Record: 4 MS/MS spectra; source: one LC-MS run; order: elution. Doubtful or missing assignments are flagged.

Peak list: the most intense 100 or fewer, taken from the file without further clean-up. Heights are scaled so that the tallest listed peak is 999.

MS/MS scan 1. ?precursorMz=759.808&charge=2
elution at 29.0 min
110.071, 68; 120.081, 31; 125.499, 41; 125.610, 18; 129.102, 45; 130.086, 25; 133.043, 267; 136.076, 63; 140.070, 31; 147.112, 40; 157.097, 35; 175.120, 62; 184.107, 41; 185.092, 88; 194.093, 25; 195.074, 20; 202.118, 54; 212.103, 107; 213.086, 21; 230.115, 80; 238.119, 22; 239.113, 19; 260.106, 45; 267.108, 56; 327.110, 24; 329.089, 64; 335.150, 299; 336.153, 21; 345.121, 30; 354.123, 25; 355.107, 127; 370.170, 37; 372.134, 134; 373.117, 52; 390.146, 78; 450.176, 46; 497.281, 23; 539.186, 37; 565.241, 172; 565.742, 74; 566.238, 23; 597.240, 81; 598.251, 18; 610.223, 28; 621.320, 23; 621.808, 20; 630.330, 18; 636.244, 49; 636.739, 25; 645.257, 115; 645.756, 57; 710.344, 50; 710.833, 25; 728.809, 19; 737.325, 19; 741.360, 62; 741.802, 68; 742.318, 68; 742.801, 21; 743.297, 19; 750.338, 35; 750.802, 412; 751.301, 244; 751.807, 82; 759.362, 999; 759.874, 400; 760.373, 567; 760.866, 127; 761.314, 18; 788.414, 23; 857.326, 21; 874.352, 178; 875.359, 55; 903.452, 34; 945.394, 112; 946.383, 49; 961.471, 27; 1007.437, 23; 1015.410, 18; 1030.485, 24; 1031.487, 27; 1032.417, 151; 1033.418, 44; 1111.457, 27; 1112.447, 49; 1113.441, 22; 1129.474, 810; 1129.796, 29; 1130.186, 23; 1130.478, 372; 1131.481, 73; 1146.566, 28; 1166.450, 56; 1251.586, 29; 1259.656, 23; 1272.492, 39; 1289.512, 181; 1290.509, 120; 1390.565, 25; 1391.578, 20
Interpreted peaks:
- 175.120: y1
- 335.150: y2
- 450.176: y3
- 597.240: y4
- 874.352: y6
- 945.394: y7
- 1032.417: y8
- 1129.474: y9
- 565.241: y9^2
- 1289.512: y10
- 1390.565: y11
- 230.115: b2
- 390.146: b3
- 645.257: b6
- 857.326: y6-NH3
- 1015.410: y8-NH3
- 1111.457: y9-H2O
- 1112.447: y9-NH3
- 1272.492: y10-NH3
- 636.244: y10-H2O^2
- 212.103: b2-H2O
- 213.086: b2-NH3
- 372.134: b3-H2O
- 373.117: b3-NH3
- 1166.450: b10-H2O
- 202.118: a2
- 750.802: prec-H2O^2
- 157.097: PS-CO internal
- 185.092: PS internal
- 327.110: C[Carbamidomethyl]PS-H2O internal
- 345.121: C[Carbamidomethyl]PS internal
- 370.170: PSAN internal
- 120.081: imm(F)
- 133.043: imm(C(cam))
- 136.076: imm(Y)
- 336.153: y2 isotope
- 565.742: y9^2 isotope
- 636.739: y10-H2O^2 isotope
- 751.301: prec-H2O^2 isotope
- 751.807: prec-H2O^2 2nd isotope
- 875.359: y6 isotope
- 1033.418: y8 isotope
- 1113.441: y9-NH3 isotope
- 1130.478: y9 isotope
- 1131.481: y9 2nd isotope
- 1290.509: y10 isotope
- 1391.578: y11 isotope
Potential peptides: {"QTC[Carbamidomethyl]PSANYFDC[Carbamidomethyl]R": "99%"}
Share of listed intensity explained: 58% | Bonds covered: 10 of 11 | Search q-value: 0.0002 | Protein: Proteasome subunit alpha type-1 (Psma1, Q9R1P4) | Position in protein: 146-157 | Termini: one end was not made by the enzyme

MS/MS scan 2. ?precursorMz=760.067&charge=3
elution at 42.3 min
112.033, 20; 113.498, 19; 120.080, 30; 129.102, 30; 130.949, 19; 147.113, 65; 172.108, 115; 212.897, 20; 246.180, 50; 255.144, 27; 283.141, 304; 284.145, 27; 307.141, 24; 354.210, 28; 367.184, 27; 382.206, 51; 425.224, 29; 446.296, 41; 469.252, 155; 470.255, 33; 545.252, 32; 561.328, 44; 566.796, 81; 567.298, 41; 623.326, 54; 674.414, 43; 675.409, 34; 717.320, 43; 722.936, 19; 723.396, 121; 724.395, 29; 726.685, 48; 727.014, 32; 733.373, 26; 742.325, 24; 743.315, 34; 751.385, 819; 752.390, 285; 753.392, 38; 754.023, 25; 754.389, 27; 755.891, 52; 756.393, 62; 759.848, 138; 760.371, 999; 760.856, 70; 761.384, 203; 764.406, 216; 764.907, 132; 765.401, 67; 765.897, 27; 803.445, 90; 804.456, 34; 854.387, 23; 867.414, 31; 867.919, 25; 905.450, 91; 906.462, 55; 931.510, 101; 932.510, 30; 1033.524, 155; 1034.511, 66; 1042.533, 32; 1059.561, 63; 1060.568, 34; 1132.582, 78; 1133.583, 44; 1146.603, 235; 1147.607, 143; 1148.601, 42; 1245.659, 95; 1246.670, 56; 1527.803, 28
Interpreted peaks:
- 147.113: y1
- 246.180: y2
- 446.296: y4
- 561.328: y5
- 674.414: y6
- 803.445: y7
- 931.510: y8
- 1059.561: y9
- 1146.603: y10
- 1245.659: y11
- 1527.803: y14
- 764.406: y14^2
- 469.252: b5
- 623.326: b7
- 751.385: b8
- 905.450: b10
- 1033.524: b11
- 1132.582: b12
- 566.796: b12^2
- 129.102: y1-H2O
- 1042.533: y9-NH3
- 755.891: y14-NH3^2
- 733.373: b8-H2O
- 367.184: b8-H2O^2
- 283.141: PGQ internal
- 382.206: PGQV internal
- 284.145: PGQ internal isotope
- 470.255: b5 isotope
- 567.298: b12^2 isotope
- 752.390: b8 isotope
- 753.392: b8 2nd isotope
- 754.389: b8 3rd isotope
- 756.393: y14-NH3^2 isotope
- 764.907: y14^2 isotope
- 932.510: y8 isotope
- 1060.568: y9 isotope
- 1133.583: b12 isotope
- 1147.607: y10 isotope
- 1148.601: y10 2nd isotope
- 1246.670: y11 isotope
Potential peptides: {"[Delta:H(2)C(2)]-RGAGTPGQPGQVSQQELDTVVK": "75%", "other": "25%"}

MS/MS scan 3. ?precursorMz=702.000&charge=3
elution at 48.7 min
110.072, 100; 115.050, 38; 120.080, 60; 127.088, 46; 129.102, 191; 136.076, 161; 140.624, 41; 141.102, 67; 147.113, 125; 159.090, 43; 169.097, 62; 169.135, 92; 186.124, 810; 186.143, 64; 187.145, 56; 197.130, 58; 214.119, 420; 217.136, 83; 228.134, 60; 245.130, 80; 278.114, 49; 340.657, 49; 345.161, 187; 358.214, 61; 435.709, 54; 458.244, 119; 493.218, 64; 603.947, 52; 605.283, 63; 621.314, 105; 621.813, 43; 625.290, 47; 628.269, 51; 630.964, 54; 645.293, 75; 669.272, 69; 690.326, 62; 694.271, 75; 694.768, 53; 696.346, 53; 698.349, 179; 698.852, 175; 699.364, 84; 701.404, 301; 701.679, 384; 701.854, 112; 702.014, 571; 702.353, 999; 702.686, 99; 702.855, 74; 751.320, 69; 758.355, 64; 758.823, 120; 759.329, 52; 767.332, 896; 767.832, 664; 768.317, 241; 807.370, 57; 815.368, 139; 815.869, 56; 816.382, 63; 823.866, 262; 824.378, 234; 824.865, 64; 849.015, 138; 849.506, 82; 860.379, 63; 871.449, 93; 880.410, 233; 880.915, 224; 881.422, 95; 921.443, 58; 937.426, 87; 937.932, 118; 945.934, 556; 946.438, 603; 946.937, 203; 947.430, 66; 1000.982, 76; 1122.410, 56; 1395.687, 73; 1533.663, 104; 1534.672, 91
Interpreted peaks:
- 147.113: y1
- 605.283: y5
- 435.709: y8^2
- 493.218: y9^2
- 669.272: y13^2
- 1533.663: y15
- 767.332: y15^2
- 823.866: y16^2
- 880.410: y17^2
- 945.934: y18^2
- 630.964: y18^3
- 214.119: b2
- 345.161: b3
- 458.244: b4
- 129.102: y1-H2O
- 758.823: y15-NH3^2
- 815.368: y16-NH3^2
- 937.426: y18-NH3^2
- 186.124: a2
- 169.135: PV-CO internal
- 197.130: PV internal
- 217.136: ML-CO internal
- 245.130: ML internal
- 358.214: MLL internal
- 110.072: imm(H)
- 759.329: y15-NH3^2 isotope
- 767.832: y15^2 isotope
- 815.869: y16-NH3^2 isotope
- 880.915: y17^2 isotope
- 881.422: y17^2 2nd isotope
- 937.932: y18-NH3^2 isotope
- 946.438: y18^2 isotope
- 946.937: y18^2 2nd isotope
- 947.430: y18^2 3rd isotope
- 1534.672: y15 isotope
Potential peptides: {"NVMLLPVGSADDGAHSQNEK with a sodium ion in place of a proton (+21.982 Da); the site is not settled": "40%", "other": "60%"}

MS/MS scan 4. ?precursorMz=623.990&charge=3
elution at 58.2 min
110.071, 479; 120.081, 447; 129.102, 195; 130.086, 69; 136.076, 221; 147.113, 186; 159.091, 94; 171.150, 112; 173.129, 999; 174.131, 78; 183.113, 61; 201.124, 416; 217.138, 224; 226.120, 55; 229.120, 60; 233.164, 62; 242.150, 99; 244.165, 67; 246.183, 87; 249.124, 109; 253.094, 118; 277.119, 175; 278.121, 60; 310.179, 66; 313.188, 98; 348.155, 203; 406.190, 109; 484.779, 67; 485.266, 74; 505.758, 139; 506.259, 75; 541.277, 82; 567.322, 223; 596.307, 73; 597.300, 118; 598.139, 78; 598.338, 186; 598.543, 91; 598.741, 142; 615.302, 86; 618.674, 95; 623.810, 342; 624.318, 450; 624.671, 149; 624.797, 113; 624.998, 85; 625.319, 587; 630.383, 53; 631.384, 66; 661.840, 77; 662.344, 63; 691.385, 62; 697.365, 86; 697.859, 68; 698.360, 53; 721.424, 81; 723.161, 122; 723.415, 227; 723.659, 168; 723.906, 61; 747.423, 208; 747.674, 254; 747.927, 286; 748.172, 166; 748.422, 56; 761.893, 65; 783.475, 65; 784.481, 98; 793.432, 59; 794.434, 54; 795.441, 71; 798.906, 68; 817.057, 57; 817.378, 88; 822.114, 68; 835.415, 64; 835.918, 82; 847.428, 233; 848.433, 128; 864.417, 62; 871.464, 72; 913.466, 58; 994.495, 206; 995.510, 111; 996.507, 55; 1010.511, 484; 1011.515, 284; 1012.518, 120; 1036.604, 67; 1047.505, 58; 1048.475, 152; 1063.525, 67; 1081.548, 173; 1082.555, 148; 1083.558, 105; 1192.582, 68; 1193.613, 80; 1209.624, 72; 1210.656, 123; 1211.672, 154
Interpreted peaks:
- 147.113: y1
- 246.183: y2
- 913.466: y8
- 1010.511: y9
- 505.758: y9^2
- 1081.548: y10
- 541.277: y10^2
- 1209.624: y11
- 661.840: y12^2
- 697.365: y13^2
- 761.893: y14^2
- 835.415: y15^2
- 201.124: b2
- 129.102: y1-H2O
- 130.086: y1-NH3
- 1063.525: y10-H2O
- 1192.582: y11-NH3
- 596.307: y11-H2O^2
- 183.113: b2-H2O
- 173.129: a2
- 313.188: ALQ internal
- 348.155: FEA internal
- 110.071: imm(H)
- 120.081: imm(F)
- 174.131: a2 isotope
- 506.259: y9^2 isotope
- 662.344: y12^2 isotope
- 835.918: y15^2 isotope
- 1011.515: y9 isotope
- 1012.518: y9 2nd isotope
- 1082.555: y10 isotope
- 1083.558: y10 2nd isotope
Potential peptides: {"TVFEALQAPACHENLVK": "99%"}
Share of listed intensity explained: 40% | Bonds covered: 10 of 16 | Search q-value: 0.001 | Protein: AP-2 complex subunit alpha-2 (Ap2a2, P17427) | Position in protein: 481-497

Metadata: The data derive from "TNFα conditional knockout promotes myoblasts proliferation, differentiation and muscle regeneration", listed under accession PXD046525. The material is from Mus musculus. Nuclear/cytoplasmic protein kit extraction, sonication, acetone precipitation, trypsin digestion, DTT/IAA; nanoLC (EASY-nLC 1200, 25 cm C18, 90 min gradient) on Orbitrap Exploris 480 with FAIMS (-45/-65 V), DDA top-25 HCD. The sample: material: primary myoblasts; genotype: floxed control (Tnf flox); time: 2 days differentiation; extract: cytoplasmic protein fraction. The proteins underwent trypsin digestion. Instrument and fragmentation method: Orbitrap Exploris 480, HCD.